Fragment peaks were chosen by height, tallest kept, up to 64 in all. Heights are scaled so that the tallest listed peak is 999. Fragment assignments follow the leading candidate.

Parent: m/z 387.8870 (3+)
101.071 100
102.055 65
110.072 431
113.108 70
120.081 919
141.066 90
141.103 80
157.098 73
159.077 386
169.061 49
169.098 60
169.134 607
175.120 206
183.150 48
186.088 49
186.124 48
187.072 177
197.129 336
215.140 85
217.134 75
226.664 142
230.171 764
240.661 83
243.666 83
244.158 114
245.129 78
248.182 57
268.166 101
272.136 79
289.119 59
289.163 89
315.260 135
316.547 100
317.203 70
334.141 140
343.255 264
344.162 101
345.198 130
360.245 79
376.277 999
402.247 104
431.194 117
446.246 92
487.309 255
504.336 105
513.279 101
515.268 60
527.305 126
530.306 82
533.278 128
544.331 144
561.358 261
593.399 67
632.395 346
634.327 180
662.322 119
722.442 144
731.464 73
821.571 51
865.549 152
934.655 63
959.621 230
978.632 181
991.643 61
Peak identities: y1 +K[+229.1629] 376.28 | y2 +Q 504.34 | y3 +G 561.36 | y4 +A 632.40 | y5 +V 731.46 | b2 +DA 187.07 | b3 +F 334.14 | b4 +P 431.19 | y2-17 487.31 | y2-17(2+) 244.16 | y3-17 544.33 | b2-18 169.06 | a2 159.08 | internal PVA 268.17 | imm(Q) 101.07 | imm(F) 120.08 | cleaved tag 230.17
Peptide matches:
- DAFPVAGQK[+229.1629] (near certain, 99%)
Modifications: a TMT 6/10/11-plex tag on K9; Formula: C50[13C]4H85N12[15N]O15; Calculated monoisotopic mass: 1160.6393 Da; Precursor mass error: -0.1 ppm; Intensity explained: 46%; Bond coverage: 7 of 8; Observed mass: 1160.639 Da; Order not shown by the fragments: D1-A2

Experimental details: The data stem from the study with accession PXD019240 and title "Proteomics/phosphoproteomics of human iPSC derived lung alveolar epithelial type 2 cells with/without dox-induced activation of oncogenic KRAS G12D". The sample analysed here came from Homo sapiens. Conditions of this sample: strain: iPSC line with NKX2-1 GFP and SFTPC tdTomato reporters; material: iPSC-derived alveolar epithelial type 2 cells; genotype: doxycycline-inducible KRAS G12D in AAVS1; extract: whole proteome; tmt mix: doxycycline vs vehicle. Protease for the digest: trypsin. Instrument | Q Exactive HF-X. Peaks come from MaxQuant's processed lists, in which most multiply charged fragments are given as 1+.